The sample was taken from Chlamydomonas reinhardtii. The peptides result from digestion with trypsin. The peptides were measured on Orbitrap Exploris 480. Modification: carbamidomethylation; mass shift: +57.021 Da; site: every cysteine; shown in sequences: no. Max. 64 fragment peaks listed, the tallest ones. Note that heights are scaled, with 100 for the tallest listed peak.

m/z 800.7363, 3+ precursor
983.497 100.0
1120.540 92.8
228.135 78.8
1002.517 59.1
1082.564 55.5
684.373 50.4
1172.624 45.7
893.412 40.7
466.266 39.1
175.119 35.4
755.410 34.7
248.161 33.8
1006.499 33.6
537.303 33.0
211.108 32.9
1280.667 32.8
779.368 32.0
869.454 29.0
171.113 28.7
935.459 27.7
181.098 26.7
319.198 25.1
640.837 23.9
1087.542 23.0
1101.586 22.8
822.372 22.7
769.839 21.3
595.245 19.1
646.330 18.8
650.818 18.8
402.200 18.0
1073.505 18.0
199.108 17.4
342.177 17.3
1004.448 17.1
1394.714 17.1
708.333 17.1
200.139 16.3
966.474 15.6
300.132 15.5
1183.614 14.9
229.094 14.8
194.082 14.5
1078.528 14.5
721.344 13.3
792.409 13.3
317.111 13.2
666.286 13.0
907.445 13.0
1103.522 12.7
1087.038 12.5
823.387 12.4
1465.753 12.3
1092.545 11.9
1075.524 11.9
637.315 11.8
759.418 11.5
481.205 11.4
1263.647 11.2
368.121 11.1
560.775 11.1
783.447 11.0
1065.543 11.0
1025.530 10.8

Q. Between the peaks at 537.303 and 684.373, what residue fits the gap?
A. The difference is 147.070, which corresponds to phenylalanine (F), residue mass 147.068.

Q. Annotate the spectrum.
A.
y2: 248.16
y3: 319.20
y4: 466.27
y5: 537.30
y6: 684.37
y7: 755.41
y8: 869.45
y9: 983.50
y10: 1082.56
y11: 1183.61
y12: 1280.67
y12++: 640.84
y13: 1394.71
y14: 1465.75
y20++: 1087.04
b2: 228.14
b3: 342.18
b7: 822.37
b8: 935.46
b9: 1006.50
b10: 1120.54
b10++: 560.78
y9-NH3: 966.47
y10-NH3: 1065.54
y12-NH3: 1263.65
y17-NH3++: 907.45
y20-NH3++: 1078.53
b2-NH3: 211.11
b10-NH3: 1103.52
b12-H2O++: 650.82
a2: 200.14
a10: 1092.55
int PT-CO: 171.11
int PT-H2O: 181.10
int PT: 199.11
int NN: 229.09
int NNA: 300.13
int DDH: 368.12
int LDDH: 481.21
y20++ isotope: 1087.54

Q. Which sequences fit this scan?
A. VQNLDDHLANPTVNNAFAFATK - 0.99

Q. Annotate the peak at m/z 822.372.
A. You are looking at b7 at m/z 822.372, which corresponds to the first 7 residues (VQNLDDH), charge 1+.